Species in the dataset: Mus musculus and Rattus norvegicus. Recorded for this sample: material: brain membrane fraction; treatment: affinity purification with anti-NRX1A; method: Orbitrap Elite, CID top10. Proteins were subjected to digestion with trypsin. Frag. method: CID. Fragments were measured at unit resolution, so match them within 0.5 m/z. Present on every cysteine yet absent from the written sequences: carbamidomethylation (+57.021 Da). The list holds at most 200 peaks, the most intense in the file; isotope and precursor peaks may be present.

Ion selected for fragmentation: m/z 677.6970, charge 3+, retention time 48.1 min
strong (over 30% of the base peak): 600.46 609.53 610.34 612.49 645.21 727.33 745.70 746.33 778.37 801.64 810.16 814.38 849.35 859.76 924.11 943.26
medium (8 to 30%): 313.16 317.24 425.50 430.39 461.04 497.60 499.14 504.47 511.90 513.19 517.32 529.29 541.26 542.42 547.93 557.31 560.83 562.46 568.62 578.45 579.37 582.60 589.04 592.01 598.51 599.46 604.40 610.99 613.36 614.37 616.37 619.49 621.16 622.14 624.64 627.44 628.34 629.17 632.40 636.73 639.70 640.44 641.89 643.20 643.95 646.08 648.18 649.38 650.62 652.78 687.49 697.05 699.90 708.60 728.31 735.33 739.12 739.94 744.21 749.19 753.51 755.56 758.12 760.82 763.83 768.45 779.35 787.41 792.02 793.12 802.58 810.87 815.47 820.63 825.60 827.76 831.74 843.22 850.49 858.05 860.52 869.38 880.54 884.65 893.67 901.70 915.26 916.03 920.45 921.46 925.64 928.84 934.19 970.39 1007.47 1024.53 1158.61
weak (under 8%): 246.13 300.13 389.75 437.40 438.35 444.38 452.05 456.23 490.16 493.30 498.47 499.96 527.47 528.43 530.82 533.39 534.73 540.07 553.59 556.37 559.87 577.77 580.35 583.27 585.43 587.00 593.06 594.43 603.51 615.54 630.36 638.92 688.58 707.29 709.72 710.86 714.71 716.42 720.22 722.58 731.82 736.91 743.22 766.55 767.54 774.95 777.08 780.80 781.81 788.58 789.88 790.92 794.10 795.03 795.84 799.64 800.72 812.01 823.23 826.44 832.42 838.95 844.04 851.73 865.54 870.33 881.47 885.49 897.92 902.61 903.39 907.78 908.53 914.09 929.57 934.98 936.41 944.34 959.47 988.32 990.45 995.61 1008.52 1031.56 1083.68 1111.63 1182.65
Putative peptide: AKEVAEVSPLSAANM(+15.99)SIAVK
Conf.: high
Runners-up: none
Calculated monoisotopic mass: 2030.0718 Da
Precursor error: -1.3 ppm
Explained intensity: 27%
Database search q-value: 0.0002
Measured neutral mass: 2030.069 Da
Order taken from the database: A1-E6, N14-M15
Marked peaks: b19(2+) 943.26 | y7 778.37 | y8 849.35 | b16(2+) 801.64 | y12(2+) 609.53 | b7 727.33 | b8 814.38 | b18(2+) 893.67 | y7 iso1 779.35 | b17(2+) 858.05 | y10 1007.47 | b12(2+) 592.01 | y8 iso1 850.49 | y9 920.45 | b8 iso1 815.47 | b6 628.34 | y5 517.32 | y3 317.24 | y13(2+) 652.78 | b13(2+) 627.44 | b10 1024.53 | b7 iso1 728.31 | y11(2+) 560.83 | y9 iso1 921.46 | b11 1111.63 | y2 246.13 | b12 1182.65 | y10 iso1 1008.52